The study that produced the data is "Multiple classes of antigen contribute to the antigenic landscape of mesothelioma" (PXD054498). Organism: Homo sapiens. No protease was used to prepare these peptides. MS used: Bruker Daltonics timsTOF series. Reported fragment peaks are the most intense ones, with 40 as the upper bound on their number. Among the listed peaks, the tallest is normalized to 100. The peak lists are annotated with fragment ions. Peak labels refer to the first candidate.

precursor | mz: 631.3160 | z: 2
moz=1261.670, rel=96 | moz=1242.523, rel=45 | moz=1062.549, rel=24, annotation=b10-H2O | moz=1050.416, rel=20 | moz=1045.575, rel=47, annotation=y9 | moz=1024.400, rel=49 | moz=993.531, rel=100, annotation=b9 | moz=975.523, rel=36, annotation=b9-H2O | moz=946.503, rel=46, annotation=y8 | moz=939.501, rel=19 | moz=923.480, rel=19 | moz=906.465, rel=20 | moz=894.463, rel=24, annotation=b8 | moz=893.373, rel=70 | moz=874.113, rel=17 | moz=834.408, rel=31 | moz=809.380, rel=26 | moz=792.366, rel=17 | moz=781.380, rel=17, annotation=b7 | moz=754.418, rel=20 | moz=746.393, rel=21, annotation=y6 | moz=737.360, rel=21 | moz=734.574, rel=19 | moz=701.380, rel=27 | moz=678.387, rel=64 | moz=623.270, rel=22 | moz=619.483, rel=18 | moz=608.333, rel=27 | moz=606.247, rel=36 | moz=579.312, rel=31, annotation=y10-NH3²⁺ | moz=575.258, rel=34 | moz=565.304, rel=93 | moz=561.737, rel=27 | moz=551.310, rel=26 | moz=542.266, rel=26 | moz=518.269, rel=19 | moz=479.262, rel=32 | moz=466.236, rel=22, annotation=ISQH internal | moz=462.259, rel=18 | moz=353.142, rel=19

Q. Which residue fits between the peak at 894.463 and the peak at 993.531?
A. The residue mass of valine (V) is 99.068, which matches the gap of 99.068.

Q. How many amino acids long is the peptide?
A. It has 11 residues.

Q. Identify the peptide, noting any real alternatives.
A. SEVISQHLVSY
Posterior probability: 99%

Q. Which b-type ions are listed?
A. b7, b8 and b9.

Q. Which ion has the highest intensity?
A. The m/z 993.531 peak is b9, meaning the first 9 residues (SEVISQHLV), charge 1+.

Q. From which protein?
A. Nucleoprotein TPR (TPR, P12270), residues 530 to 540.